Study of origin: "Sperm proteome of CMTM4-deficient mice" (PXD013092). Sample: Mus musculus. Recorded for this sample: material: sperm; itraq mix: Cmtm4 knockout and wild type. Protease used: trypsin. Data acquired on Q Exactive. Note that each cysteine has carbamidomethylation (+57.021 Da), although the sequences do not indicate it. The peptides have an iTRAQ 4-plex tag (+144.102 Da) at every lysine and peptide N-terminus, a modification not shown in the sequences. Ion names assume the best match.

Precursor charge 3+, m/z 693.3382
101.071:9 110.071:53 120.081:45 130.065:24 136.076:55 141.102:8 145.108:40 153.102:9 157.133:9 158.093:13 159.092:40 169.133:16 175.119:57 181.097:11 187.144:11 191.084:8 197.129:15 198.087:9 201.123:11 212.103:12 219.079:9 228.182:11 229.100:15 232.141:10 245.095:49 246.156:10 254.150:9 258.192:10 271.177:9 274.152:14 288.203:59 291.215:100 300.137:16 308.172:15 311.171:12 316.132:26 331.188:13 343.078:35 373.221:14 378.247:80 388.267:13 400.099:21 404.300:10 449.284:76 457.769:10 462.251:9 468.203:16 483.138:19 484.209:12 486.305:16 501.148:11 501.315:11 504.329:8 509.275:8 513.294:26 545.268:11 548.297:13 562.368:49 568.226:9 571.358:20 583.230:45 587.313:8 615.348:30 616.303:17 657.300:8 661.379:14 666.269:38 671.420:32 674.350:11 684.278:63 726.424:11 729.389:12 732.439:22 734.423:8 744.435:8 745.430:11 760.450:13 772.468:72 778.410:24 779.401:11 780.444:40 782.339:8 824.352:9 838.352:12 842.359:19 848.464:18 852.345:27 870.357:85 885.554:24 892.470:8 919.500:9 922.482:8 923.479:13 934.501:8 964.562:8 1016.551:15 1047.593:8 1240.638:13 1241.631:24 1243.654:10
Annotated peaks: 291.215 = y(1) +K; 378.247 = y(2) +S; 449.284 = y(3) +A; 562.368 = y(4) +L; 780.444 = y(6) +SM; 964.562 = y(8) +AI; 308.172 = b(1) +Y; 468.203 = b(2) +C; 583.230 = b(3) +N(+0.98); 684.278 = b(4) +T; 870.357 = b(5) +W; 1047.593 = y(9)-CH4SO; 666.269 = b(4)-H2O; 852.345 = b(5)-H2O; 842.359 = a(5); 316.132 = PM(+15.99)A internal; 136.076 = immonium Y; 159.092 = immonium W; 145.108 = intact tag
Possible identities:
1. YCN(+0.98)TWPM(+15.99)AISMLASK (prob. 98%)
Share of listed intensity explained: 38%
Cleavages seen: 11 of 14
Protein: Sorbitol dehydrogenase (Sord, Q64442)
Observed mass: 2076.993 Da